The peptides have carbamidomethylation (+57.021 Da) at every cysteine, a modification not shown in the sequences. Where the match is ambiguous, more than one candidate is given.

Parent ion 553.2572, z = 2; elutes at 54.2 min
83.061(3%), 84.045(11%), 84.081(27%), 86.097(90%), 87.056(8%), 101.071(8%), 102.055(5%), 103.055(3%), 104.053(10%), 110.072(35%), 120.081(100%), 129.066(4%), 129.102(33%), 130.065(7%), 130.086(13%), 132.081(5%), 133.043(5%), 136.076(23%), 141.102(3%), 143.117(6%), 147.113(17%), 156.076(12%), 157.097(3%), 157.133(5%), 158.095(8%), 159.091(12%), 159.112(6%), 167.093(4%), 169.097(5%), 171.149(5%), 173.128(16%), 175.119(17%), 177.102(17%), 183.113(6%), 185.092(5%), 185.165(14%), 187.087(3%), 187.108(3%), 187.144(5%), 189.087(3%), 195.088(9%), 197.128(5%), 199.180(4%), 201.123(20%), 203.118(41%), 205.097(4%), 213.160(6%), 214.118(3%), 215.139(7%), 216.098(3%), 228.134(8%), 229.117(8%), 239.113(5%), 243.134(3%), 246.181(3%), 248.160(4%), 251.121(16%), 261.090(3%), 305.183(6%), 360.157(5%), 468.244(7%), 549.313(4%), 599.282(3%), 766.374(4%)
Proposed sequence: FMEVMYGTK - almost certain
Mods: none
Molecular formula: C50H76N10O14S2
Calculated monoisotopic mass: 1104.4984 Da
Error: +1.3 ppm
Explained intensity: 37%
Backbone bonds with an ion: 5 of 8
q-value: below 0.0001
Organism: Homo sapiens
Assigned peaks: 147.11 y1 +K | 248.16 y2 +T | 305.18 y3 +G | 468.24 y4 +Y | 599.28 y5 +M | 129.10 y1-H2O | 130.09 y1-NH3 | 251.12 a2 | 360.16 int MEV | 84.05 E-H2O immonium | 84.08 K-NH3 immonium | 102.06 E immonium | 104.05 M immonium | 120.08 F immonium | 136.08 Y immonium

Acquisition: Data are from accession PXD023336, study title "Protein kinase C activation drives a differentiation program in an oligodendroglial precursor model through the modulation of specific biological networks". The material is from Homo sapiens. Sample details: strain: MO3.13 oligodendroglial cell line; material: cells; treatment: untreated control; medium: DMEM high glucose with 10% FBS. The sample was digested using trypsin. The instrument in this experiment was Q Exactive; ions were fragmented by HCD.